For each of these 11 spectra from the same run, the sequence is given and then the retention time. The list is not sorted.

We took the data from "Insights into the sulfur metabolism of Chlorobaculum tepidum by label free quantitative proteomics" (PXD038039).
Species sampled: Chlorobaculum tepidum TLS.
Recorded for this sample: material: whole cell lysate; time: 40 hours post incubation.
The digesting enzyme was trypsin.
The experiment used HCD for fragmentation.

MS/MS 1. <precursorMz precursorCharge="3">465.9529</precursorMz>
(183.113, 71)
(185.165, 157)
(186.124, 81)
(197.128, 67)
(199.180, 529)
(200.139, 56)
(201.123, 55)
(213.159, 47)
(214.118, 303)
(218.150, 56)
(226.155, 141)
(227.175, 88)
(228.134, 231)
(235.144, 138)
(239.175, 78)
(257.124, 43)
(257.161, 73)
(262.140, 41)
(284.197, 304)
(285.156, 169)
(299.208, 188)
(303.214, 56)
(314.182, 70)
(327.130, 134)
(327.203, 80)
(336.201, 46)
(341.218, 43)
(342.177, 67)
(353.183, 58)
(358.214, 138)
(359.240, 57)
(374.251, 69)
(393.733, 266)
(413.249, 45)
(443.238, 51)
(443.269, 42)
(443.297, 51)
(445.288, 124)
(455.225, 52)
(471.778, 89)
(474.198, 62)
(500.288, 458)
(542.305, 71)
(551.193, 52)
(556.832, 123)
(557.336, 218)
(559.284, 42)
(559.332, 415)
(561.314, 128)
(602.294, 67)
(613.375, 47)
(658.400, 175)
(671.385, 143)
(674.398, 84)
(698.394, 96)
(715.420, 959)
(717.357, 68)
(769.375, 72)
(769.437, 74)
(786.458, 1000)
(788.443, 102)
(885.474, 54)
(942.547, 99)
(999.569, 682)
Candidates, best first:
  AVIIGGVAGVNAAKR, probability 0.99
Fragment assignments: y8 786.458, y7 715.420, y11 999.569, int. II-CO 199.180, y11 2+ 500.288, y5 559.332, b3 284.197, int. VN 214.118, y8 2+ 393.733, int. IGG 228.134, y6 658.400, int. VNA 285.156, int. VI-CO 185.165, y7 2+ 358.214, y4 445.288, y12 2+ 556.832, y10 942.547, y7-NH3 698.394, y10 2+ 471.778, int. II 227.175, int. VN-CO 186.124, int. IGGV 327.203, y8-NH3 769.437, y5-NH3 542.305, y3 374.251, int. AGVN 342.177, int. AK 200.139, y2 303.214, int. VI 213.159, y13 2+ 613.375, int. NAA 257.124, int. IIGG 341.218, y9 2+ 443.269
Recorded at 88.5 min

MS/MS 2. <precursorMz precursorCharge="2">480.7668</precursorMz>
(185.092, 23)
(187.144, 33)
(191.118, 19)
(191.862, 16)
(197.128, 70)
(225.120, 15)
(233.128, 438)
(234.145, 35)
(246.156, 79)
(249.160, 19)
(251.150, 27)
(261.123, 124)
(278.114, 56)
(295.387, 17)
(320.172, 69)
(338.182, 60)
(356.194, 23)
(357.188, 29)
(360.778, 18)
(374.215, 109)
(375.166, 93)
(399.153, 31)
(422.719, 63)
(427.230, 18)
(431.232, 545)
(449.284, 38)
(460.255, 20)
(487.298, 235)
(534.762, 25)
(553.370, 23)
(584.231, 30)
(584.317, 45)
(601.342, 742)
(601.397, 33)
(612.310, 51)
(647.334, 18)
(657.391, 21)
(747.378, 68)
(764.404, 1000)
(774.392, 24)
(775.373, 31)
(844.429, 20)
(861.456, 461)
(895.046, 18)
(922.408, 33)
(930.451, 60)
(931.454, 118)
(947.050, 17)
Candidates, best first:
  VPYNLQAR, probability 0.99
Fragment assignments: y6 764.404, y5 601.342, y7 2+ 431.232, y7 861.456, int. PY-CO 233.128, y4 487.298, int. PY 261.123, y3 374.215, int. PYN 375.166, y2 246.156, b2 197.128, y6-NH3 747.378, y7-NH3 2+ 422.719, int. YN 278.114, y5-NH3 584.317, y3-NH3 357.188, int. NLQ 356.194, y7-NH3 844.429, int. NLQA 427.230
Recorded at 62.4 min

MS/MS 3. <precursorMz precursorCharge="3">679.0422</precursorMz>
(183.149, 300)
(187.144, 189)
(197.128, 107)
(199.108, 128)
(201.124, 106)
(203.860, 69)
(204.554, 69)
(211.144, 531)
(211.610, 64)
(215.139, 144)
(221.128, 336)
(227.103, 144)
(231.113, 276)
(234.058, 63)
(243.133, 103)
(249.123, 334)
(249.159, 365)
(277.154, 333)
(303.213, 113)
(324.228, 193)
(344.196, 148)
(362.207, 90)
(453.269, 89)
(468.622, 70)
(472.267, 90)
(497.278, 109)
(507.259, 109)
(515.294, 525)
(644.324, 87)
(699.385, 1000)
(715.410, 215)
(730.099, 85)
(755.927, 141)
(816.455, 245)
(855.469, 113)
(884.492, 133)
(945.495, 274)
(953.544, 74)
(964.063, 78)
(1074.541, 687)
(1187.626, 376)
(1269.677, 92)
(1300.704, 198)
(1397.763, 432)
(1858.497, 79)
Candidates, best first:
  FTIYLPLIEETTVPDRK, probability 0.99
Fragment assignments: y12 2+ 699.385, y9 1074.541, int. LP 211.144, y4 515.294, y12 1397.763, y10 1187.626, int. IY-CO 249.159, a2 221.128, b2 249.123, int. IY 277.154, int. LP-CO 183.149, b2-H2O 231.113, y8 945.495, y7 816.455, y6 715.410, y11 1300.704, int. LPL 324.228, int. TI-CO 187.144, b3-H2O 344.196, int. TI 215.139, y13 2+ 755.927, y2 303.213, y4-H2O 497.278, b4-H2O 507.259, int. VP 197.128, int. TV 201.124, int. IE 243.133, b3 362.207, int. PLIE 453.269
Recorded at 169.5 min

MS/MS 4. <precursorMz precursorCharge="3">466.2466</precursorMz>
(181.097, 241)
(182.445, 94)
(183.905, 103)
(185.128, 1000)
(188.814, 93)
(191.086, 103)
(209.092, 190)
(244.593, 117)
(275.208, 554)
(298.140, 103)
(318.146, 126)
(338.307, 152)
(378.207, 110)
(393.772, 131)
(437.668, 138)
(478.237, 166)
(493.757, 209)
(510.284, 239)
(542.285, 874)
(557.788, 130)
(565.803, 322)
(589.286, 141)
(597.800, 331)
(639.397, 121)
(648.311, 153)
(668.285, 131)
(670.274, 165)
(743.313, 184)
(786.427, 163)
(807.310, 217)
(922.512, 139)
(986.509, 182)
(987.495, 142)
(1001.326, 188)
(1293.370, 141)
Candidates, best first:
  AIEPAEM(+15.99)NHIKK, probability 0.99
Fragment assignments: b2 185.128, y9 2+ 542.285, y2 275.208, y10-H2O 2+ 597.800, y9-CH4SO 2+ 510.284, y8 2+ 493.757, y8 986.509, y6 786.427, y8-CH4SO 922.512, y5 639.397, int. EPA 298.140
Recorded at 42.6 min

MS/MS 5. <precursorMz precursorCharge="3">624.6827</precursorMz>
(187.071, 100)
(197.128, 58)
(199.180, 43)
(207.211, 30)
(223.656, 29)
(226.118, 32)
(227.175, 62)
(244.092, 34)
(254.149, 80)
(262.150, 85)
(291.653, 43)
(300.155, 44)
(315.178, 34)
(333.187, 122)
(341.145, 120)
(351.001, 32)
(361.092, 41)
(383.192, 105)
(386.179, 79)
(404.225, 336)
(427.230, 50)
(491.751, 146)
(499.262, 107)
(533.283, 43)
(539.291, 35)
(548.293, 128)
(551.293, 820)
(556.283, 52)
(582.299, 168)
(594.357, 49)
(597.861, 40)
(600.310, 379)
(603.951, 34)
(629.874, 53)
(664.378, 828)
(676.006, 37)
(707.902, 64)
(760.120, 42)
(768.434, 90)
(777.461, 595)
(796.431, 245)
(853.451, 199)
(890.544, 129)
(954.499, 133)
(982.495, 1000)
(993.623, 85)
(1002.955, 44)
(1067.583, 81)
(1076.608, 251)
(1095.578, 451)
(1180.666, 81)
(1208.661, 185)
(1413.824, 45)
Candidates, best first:
  RNDITPVGELLLFAASR, probability 0.99
Fragment assignments: b9 982.495, y6 664.378, y5 551.293, y7 777.461, b10 1095.578, b5 600.310, y4 404.225, y10 1076.608, b7 796.431, b8 853.451, b11 1208.661, b5-H2O 582.299, b9 2+ 491.751, a9 954.499, y8 890.544, b10 2+ 548.293, y3 333.187, b4 499.262, int. PVGE 383.192, int. GE 187.071, a7 768.434, y2 262.150, a11 1180.666, a10 1067.583, int. PVG 254.149, b3 386.179, int. LL 227.175, int. PV 197.128, b8 2+ 427.230, int. GEL 300.155, int. LL-CO 199.180, y5-H2O 533.283, b5-H2O 2+ 291.653, b10-H2O 2+ 539.291, y3-H2O 315.178
Recorded at 180.7 min

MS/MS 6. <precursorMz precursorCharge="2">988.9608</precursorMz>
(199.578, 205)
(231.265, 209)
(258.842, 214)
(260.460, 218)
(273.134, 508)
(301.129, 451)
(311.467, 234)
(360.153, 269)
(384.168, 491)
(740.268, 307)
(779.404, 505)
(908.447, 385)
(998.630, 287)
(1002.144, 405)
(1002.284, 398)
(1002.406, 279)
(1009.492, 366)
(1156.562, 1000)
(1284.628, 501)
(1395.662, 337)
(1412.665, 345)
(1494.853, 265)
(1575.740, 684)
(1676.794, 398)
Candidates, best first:
  NWTYQQFTETFLQDR, probability 0.99
Fragment assignments: y9 1156.562, y12 1575.740, a2 273.134, y6 779.404, y10 1284.628, b3-H2O 384.168, b2 301.129, y13 1676.794, y7 908.447, y8 1009.492, y11-NH3 1395.662
Recorded at 158.7 min

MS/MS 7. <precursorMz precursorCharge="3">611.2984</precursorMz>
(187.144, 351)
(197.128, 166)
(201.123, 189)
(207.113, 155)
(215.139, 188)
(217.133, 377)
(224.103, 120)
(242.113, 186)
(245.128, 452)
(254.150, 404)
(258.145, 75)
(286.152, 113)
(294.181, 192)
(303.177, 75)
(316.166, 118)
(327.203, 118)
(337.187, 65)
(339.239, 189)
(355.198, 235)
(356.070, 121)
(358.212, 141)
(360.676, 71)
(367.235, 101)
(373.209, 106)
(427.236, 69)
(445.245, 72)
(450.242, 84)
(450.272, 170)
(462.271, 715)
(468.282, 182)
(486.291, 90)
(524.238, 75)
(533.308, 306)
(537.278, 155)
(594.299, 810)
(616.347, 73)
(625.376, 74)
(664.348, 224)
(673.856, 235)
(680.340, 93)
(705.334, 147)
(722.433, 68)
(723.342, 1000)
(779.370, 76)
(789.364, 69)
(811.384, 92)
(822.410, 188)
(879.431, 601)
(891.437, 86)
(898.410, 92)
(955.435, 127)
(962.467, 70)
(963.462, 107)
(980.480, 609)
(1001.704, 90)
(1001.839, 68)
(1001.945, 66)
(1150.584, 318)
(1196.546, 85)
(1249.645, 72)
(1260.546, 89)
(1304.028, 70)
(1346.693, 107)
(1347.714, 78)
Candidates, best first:
  LTPFISSMGSM(+15.99)MAPAFK, probability 0.85
  LTPFISSMGSMM(+15.99)APAFK, probability 0.10
Same sequence; the site is what is uncertain.
Fragment assignments (top candidate): y4 462.271, a2 187.144, y5 533.308, y6 664.348, y2 294.181, b2 215.139, b2-H2O 197.128, int. PFI 358.212, y9 955.435, int. PAF 316.166, y8 898.410, y7 811.384, y12 1260.546, y9-CH4SO 891.437, y12-CH4SO 1196.546, y4-NH3 445.245
Recorded at 150.7 min

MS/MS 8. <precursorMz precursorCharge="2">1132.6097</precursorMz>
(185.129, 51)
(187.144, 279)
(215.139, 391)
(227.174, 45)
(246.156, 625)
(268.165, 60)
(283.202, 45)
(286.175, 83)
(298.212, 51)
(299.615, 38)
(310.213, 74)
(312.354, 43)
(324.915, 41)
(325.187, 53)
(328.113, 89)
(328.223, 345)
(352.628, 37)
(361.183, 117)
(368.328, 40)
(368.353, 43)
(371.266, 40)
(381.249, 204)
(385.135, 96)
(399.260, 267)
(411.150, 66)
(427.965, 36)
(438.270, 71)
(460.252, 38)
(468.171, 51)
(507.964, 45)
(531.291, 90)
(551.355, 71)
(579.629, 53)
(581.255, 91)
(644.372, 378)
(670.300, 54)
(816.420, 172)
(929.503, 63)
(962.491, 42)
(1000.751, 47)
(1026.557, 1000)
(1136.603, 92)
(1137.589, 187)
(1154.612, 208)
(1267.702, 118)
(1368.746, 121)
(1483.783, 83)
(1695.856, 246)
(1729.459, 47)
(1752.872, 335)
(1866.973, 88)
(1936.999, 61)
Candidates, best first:
  TILALGPDDTIQPIGDLAVDAR, probability 0.99
Fragment assignments: y10 1026.557, y2 246.156, b2 215.139, y6 644.372, b3 328.223, y17 1752.872, a2 187.144, b4 399.260, y16 1695.856, y11 1154.612, b4-H2O 381.249, y11-NH3 1137.589, y8 816.420, y13 1368.746, y12 1267.702, y3 361.183, int. GPDD 385.135, y11-H2O 1136.603, y5 531.291, int. PDD 328.113, y14 1483.783, b3-H2O 310.213, b6-H2O 551.355, y9 929.503, y19 1936.999, int. LGP 268.165, int. PDDTIQ 670.300, int. ILA 298.212, int. LA 185.129, int. IL 227.174, a4 371.266, y4 460.252
Recorded at 166.3 min

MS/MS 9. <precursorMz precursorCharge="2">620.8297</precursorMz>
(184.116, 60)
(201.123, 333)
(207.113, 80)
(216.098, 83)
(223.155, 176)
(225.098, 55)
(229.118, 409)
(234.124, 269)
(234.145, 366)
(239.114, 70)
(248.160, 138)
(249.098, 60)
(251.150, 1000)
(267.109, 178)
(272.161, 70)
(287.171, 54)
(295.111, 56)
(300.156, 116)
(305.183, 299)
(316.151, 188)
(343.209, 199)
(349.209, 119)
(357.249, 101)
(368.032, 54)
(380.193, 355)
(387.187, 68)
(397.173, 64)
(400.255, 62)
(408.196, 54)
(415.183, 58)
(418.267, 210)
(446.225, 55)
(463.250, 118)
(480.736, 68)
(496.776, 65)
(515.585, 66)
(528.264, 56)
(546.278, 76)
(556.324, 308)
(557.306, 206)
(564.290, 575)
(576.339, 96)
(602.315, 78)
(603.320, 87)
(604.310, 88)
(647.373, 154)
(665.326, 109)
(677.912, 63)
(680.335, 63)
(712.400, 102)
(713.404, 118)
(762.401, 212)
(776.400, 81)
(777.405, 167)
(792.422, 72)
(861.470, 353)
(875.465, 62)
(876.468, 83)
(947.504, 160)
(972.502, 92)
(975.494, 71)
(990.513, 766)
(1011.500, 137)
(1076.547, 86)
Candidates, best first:
  LHEVDALNTTK, probability 0.99
Fragment assignments: b2 251.150, y9 990.513, y10 2+ 564.290, int. EV 229.118, b3 380.193, y8 861.470, int. EV-CO 201.123, y7 762.401, int. HE 267.109, a2 223.155, y6 647.373, y2 248.160, y3 349.209, y4 463.250, int. DAL 300.156, b6 665.326, y5 576.339, y9-H2O 972.502, b10-H2O 1076.547, int. NT 216.098, b9-H2O 975.494, int. HE-CO 239.114, int. HE-H2O 249.098, int. EVDA 415.183, y4-NH3 446.225
Recorded at 61.8 min

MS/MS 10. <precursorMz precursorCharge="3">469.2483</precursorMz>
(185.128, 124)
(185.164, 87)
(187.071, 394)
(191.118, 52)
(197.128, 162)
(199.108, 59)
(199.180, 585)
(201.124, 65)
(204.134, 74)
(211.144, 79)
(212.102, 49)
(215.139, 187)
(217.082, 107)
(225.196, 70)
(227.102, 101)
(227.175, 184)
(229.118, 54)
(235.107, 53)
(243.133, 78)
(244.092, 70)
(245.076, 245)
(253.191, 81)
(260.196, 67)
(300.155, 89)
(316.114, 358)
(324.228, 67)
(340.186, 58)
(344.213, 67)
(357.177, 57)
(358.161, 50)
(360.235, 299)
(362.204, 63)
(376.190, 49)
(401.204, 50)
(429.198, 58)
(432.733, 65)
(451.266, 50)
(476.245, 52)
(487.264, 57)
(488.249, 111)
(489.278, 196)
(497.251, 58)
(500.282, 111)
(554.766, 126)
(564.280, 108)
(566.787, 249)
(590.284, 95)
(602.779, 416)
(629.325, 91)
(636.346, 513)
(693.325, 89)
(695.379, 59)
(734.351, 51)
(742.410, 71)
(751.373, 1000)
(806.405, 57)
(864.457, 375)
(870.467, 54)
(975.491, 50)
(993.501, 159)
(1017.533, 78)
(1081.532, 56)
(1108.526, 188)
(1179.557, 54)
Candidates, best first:
  ILADEIDFEGKR, probability 0.99
Fragment assignments: y6 751.373, a2 199.180, y5 636.346, int. AD 187.071, y7 864.457, int. ADE 316.114, y3 360.235, int. DE 245.076, y4 489.278, y9 1108.526, int. EI-CO 215.139, b2 227.175, y8 993.501, y9 2+ 554.766, int. LA 185.128, y8-H2O 2+ 488.249, int. DE-CO 217.082, y10 2+ 590.284, int. LAD 300.155, int. EI 243.133, int. ID-CO 201.124, y7 2+ 432.733, y8 2+ 497.251, int. LADE 429.198, int. ID 229.118, y10 1179.557, y6-NH3 734.351, int. DEI 358.161, y8-H2O 975.491, y6 2+ 376.190
Probably mixed in: PTKFQLEEM(+15.99)LR (3+, m/z 469.91): b2 199.108, y4 564.280, y5 693.325, y6 806.405, y8 1081.532
Recorded at 99.4 min

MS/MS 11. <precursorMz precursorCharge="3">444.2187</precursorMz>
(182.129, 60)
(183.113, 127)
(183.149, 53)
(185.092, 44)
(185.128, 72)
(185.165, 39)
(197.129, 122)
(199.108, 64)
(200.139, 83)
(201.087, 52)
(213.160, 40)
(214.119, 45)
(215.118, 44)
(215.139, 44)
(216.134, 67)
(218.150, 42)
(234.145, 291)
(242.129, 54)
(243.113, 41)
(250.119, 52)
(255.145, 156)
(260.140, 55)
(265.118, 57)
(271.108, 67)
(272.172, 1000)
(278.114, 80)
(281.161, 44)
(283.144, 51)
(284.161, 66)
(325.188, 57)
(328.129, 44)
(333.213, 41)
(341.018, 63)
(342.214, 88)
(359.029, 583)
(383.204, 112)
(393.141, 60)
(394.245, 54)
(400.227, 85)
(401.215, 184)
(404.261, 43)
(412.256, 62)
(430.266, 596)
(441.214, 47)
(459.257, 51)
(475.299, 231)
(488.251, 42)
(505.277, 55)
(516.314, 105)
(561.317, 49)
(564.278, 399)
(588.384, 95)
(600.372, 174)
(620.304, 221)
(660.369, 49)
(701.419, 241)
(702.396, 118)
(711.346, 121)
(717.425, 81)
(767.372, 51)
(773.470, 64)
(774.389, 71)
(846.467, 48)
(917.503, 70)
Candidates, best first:
  KVNYDFYEPR, probability 0.99
Fragment assignments: y2 272.172, y4 564.278, b5 620.304, y3 401.215, y2-NH3 255.145, y5 711.346, y3-H2O 383.204, b3 342.214, int. NYD 393.141, b3-NH3 325.188, b4 505.277, b6 767.372, b4-NH3 488.251
Probably mixed in: WTGIPVSK (2+, m/z 444.25): y2 234.145, y3 333.213, y4 430.266, y6 600.372, y7 701.419
Recorded at 83.7 min